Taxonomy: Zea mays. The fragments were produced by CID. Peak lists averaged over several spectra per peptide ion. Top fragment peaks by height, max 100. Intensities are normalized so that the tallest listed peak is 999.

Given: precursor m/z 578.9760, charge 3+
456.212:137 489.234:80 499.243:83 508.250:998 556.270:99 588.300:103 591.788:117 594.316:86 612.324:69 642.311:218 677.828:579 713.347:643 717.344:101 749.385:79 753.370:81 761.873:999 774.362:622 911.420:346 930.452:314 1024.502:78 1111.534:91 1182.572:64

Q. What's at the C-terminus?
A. Arginine, written R.

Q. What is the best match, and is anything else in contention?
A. LVPAATASLHGEVQADR [near certain, 99%]

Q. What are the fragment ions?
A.
  489.234 y4
  588.300 y5
  717.344 y6
  774.362 y7
  911.420 y8
  456.212 y8²⁺
  1024.502 y9
  1111.534 y10
  556.270 y10²⁺
  1182.572 y11
  591.788 y11²⁺
  642.311 y12²⁺
  677.828 y13²⁺
  713.347 y14²⁺
  761.873 y15²⁺
  508.250 y15³⁺
  499.243 internal-PAATAS